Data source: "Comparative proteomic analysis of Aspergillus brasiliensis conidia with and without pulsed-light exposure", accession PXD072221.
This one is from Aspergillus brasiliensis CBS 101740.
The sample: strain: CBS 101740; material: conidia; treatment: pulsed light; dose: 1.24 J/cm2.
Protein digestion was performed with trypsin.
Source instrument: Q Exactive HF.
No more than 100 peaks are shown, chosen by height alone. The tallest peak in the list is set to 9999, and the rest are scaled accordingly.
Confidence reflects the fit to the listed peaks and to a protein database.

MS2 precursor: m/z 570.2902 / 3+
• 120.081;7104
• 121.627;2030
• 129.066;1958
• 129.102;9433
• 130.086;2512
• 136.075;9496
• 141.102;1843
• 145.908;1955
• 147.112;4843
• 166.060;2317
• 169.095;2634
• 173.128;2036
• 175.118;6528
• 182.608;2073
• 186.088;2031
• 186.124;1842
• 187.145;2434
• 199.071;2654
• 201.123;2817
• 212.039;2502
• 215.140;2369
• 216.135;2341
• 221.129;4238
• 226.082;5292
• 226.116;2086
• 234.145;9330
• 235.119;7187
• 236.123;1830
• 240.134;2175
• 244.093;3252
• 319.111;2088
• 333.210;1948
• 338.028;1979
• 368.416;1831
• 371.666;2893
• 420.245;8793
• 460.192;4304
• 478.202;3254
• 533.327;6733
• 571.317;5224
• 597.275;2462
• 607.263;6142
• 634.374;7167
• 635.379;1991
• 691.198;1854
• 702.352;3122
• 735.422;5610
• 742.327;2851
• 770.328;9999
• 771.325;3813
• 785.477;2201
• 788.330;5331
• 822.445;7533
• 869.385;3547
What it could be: {"ENPHFYVSTTLSVSK": "99%"}
Molecular formula: C77H117N19O25
Calculated monoisotopic mass: 1707.8468 Da
Precursor error: +1.2 ppm
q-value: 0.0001
Source protein: Acetyltransferase component of pyruvate dehydrogenase complex (ASPBRDRAFT_42030, A0A1L9UKU3)
Species: Aspergillus brasiliensis
Order not shown by the fragments: E1-N2, P3-H4, F5-Y6
Annotated peaks:
* 120.081 = immonium F
* 129.102 = y1-H2O
* 130.086 = y1-NH3
* 136.075 = immonium Y
* 147.112 = y1
* 173.128 = internal-LS-CO
* 187.145 = internal-TL-CO
* 201.123 = internal-LS
* 215.140 = internal-TL
* 216.135 = y2-H2O
* 226.082 = b2-H2O
* 234.145 = y2
* 235.119 = internal-PH
* 236.123 = internal-PH M+1
* 244.093 = b2
* 333.210 = y3
* 420.245 = y4
* 460.192 = b4-H2O
* 478.202 = b4
* 533.327 = y5
* 607.263 = b5-H2O
* 634.374 = y6
* 635.379 = y6 M+1
* 735.422 = y7
* 770.328 = b6-H2O
* 771.325 = b6-H2O M+1
* 788.330 = b6
* 822.445 = y8
* 869.385 = b7-H2O